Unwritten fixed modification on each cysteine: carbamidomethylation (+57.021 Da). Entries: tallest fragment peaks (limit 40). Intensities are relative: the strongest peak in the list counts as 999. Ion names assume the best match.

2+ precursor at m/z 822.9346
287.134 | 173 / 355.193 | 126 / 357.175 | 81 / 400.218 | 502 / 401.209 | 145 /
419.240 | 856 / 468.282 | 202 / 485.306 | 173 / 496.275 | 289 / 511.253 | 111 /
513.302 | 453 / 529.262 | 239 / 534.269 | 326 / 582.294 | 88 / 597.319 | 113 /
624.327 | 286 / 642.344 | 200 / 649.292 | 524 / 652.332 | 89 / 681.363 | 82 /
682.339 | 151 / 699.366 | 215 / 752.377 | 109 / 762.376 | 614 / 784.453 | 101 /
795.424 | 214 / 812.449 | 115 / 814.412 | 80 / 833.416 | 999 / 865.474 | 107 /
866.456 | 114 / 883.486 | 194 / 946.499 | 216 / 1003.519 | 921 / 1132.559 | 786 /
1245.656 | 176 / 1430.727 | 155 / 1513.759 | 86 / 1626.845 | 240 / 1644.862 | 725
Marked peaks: 287.134: int TAN | 357.175: int NLE | 400.218: b4 | 419.240: y3 | 485.306: a5 | 496.275: b5-NH3 | 513.302: b5 | 534.269: y4 | 642.344: b6 | 649.292: y5 | 682.339: b7-NH3 | 699.366: b7 | 762.376: y6 | 784.453: a8 | 795.424: b8-NH3 | 812.449: b8 | 814.412: precursor-NH3 2+ | 833.416: y7 | 865.474: b9-H2O | 866.456: b9-NH3 | 883.486: b9 | 946.499: y8 | 1003.519: y9 | 1132.559: y10 | 1245.656: y11 | 1430.727: y13 | 1513.759: y14-H2O | 1644.862: precursor
Top candidate: ITANLEGLAIDDPFR, probability 0.99
Modified residues: none
Formula: C73H117N19O24

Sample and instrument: The specimen is from Caulobacter vibrioides NA1000. Sample conditions: strain: NA1000; material: whole cells. Digestion: trypsin. Acquired on timsTOF Pro.